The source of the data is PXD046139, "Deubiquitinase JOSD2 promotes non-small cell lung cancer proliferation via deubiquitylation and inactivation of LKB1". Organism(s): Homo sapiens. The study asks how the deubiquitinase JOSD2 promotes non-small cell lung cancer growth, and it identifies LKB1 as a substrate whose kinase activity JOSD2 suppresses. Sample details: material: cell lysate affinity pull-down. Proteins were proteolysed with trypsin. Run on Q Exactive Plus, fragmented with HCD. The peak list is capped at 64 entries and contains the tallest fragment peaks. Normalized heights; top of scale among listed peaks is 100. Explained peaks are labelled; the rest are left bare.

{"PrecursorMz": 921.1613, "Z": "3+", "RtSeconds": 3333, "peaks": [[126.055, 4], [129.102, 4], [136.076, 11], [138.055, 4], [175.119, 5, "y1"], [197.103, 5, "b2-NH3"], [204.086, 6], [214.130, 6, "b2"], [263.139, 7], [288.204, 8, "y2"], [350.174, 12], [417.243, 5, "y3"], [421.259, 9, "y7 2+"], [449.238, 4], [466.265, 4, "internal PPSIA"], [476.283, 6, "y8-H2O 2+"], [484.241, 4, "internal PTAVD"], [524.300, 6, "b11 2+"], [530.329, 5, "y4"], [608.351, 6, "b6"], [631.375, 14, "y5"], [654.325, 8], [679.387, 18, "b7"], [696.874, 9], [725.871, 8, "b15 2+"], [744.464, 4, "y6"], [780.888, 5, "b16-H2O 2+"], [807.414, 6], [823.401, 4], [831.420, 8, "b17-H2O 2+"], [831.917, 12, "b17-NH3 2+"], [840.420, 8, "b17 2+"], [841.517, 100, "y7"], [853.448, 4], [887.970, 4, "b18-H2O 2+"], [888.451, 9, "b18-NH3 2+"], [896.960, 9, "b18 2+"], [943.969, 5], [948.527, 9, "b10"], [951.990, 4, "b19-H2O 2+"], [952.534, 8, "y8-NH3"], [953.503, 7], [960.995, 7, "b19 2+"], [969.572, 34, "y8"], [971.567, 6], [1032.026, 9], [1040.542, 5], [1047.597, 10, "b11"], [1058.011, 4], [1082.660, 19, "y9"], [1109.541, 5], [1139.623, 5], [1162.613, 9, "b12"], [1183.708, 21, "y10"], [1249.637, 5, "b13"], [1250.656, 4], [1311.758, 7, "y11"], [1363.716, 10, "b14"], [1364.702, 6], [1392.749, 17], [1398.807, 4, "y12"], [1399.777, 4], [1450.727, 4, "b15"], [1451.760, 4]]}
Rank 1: GRPPSIAPTAVDSNSQTLQPITLELR
Assignment confidence: fairly confident, 90%
Modifications: none
Calculated monoisotopic mass: 2760.4770 Da
Precursor error: -5.4 ppm
Intensity explained: 72%
Cleavages seen: 19 of 25
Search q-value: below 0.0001
Protein match: PHD finger protein 20 (PHF20, Q9BVI0)
Location: 261-286
Observed mass: 2760.462 Da
Order not shown by the fragments: G1-R2, P3-I6, P8-A10